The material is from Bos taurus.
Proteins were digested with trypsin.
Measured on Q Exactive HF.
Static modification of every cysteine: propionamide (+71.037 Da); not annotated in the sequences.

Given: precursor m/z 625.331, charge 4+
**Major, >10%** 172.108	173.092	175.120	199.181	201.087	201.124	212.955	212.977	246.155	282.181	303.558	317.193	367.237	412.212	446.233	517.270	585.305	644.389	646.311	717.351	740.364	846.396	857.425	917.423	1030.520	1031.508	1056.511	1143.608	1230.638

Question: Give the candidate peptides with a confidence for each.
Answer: AGSLTAQEVGAALVSLLAEAEAEAAR 99%

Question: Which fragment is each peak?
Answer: 517.270 [y5+], 917.423 [y9+], 717.351 [y7+], 646.311 [y6+], 846.396 [y8+], 446.233 [y4+], 317.193 [y3+], 1030.520 [y10+], 201.087 [internal AE], 1230.638 [y12+], 201.124 [internal SL], 1143.608 [y11+], 740.364 [b8-H2O+], 175.120 [y1+], 412.212 [b5-H2O+], 857.425 [b9+], 246.155 [y2+], 173.092 [internal TA]

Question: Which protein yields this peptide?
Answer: Epiplakin 1 (EPPK1, A0A3Q1LMV9), residues 2475 to 2500.

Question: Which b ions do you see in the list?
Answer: b9.

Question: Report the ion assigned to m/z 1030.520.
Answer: Ion: y10+. m/z: 1030.520. Corresponds to the last 10 residues (LAEAEAEAAR), charge 1+.

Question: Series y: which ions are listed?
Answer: y1, y2, y3, y4, y5, y6, y7, y8, y9, y10, y11 and y12.